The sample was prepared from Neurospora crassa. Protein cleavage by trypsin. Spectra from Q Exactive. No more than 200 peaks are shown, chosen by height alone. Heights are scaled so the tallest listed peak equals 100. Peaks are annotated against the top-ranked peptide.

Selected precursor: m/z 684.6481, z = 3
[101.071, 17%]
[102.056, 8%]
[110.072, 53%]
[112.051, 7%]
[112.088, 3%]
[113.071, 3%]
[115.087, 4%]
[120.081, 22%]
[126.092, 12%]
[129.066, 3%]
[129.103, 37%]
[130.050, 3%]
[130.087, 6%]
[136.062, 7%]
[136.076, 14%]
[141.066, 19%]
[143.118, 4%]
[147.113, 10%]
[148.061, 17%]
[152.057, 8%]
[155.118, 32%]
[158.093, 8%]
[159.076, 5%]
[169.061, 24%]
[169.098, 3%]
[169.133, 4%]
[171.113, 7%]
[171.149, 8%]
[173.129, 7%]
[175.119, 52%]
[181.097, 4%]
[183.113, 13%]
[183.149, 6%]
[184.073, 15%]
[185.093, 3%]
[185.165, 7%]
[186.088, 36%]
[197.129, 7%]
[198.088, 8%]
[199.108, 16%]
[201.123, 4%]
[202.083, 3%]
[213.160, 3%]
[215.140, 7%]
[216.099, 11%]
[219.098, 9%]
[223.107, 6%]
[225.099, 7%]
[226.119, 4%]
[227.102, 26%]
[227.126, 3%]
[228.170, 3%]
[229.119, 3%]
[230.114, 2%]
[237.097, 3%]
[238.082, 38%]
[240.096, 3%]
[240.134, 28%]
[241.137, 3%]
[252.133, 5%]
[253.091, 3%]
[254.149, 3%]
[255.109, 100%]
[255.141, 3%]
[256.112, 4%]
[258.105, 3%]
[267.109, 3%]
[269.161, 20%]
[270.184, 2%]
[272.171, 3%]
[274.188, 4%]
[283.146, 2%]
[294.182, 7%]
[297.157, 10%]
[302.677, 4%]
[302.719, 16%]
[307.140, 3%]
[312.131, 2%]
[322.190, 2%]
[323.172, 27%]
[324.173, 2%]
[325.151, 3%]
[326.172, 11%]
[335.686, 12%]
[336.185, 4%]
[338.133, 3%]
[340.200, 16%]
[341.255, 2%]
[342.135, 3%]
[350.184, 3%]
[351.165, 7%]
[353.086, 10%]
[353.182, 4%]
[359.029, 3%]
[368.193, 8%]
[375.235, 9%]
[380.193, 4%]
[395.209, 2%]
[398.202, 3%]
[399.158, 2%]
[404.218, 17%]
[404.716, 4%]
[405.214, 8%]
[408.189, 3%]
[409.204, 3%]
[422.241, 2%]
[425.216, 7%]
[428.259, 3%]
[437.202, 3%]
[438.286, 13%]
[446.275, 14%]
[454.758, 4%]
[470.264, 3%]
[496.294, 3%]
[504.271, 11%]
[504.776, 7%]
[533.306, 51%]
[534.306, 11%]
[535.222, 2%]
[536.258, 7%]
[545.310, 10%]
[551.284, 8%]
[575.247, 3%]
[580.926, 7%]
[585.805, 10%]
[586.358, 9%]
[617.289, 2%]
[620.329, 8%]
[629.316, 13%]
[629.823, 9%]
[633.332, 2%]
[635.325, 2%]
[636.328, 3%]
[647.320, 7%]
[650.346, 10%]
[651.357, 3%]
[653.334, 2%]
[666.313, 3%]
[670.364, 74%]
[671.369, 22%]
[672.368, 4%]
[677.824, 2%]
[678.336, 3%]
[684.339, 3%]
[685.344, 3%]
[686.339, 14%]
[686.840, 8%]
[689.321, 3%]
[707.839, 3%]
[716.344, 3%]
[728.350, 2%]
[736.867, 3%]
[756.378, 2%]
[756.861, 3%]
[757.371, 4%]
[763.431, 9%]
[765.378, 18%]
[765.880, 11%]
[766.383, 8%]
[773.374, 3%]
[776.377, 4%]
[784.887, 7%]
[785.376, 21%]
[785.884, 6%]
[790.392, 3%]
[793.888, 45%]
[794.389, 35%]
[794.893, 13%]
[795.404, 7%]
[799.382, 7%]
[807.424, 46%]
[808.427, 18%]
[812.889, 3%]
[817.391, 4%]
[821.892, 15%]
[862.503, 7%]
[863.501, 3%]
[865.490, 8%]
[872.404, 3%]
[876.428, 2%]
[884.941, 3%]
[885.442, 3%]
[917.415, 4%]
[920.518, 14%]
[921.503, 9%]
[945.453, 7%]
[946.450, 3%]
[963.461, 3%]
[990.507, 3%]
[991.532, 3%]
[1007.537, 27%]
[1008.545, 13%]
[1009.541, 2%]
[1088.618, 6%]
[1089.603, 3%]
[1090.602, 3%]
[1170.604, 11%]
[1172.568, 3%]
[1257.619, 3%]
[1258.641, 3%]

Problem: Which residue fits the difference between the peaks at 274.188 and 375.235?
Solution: The spacing comes out at 101.047. That corresponds to threonine (T), residue mass 101.048.

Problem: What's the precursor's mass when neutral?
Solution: It comes to 2050.922 Da, via (m/z − 1.00728) × 3.

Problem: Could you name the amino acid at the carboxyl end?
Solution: It is arginine (R).

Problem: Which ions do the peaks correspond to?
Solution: y1 +R 175.119; y2 +V 274.188; y3 +T 375.235; y4 +A 446.275; y5 +S 533.306; y6 +H 670.364; y6 2+ 335.686; y7 +H 807.424; y7 2+ 404.218; y9 +SL 1007.537; y9 2+ 504.271; y10 +Y 1170.604; y10 2+ 585.805; y11 2+ +S 629.316; y12 2+ +N 686.339; y13 2+ +T 736.867; y14 2+ +G 765.378; y15 2+ +G 793.888; b2 +AN 186.088; b3 +S[+79.9663] 353.086; y4-H2O 428.259; y6-NH3 653.334; y7-NH3 790.392; y7-H2O 2+ 395.209; y9-NH3 990.507; y12-NH3 2+ 677.824; y13-NH3 2+ 728.350; y14-H2O 2+ 756.378; y14-NH3 2+ 756.861; y15-H2O 2+ 784.887; y15-NH3 2+ 785.376; y17-H3PO4 2+ 884.941; b2-NH3 169.061; b3-H3PO4 255.109; b4-H3PO4 368.193; b5-H3PO4 425.216; a2 158.093; internal GT-H2O 141.066; internal LG-CO 143.118; internal GT 159.076; internal LG 171.113; internal SL-CO 173.129; internal SL-H2O 183.113; internal NS-H2O 184.073; internal TN-H2O 198.088; internal SL 201.123; internal NS 202.083; internal TN 216.099; internal HS 225.099; internal SYS 338.133; immonium H 110.072; immonium R-NH3 112.088; immonium Y 136.076; b3-H3PO4 isotope 256.112; y6 2+ isotope 336.185; y7 2+ isotope 404.716; y9 2+ isotope 504.776; y5 isotope 534.306; y11 2+ isotope 629.823; y6 isotope 671.369; y6 2nd isotope 672.368; y12 2+ isotope 686.840; y14 2+ isotope 765.880; y14 2+ 2nd isotope 766.383; y15-NH3 2+ isotope 785.884; y15 2+ isotope 794.389; y15 2+ 2nd isotope 794.893; y7 isotope 808.427; y17-H3PO4 2+ isotope 885.442; y9 isotope 1008.545; y9 2nd isotope 1009.541

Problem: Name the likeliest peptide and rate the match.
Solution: ANS[+79.9663]LGGTNSYSLHHSATVR
Estimated confidence: 99%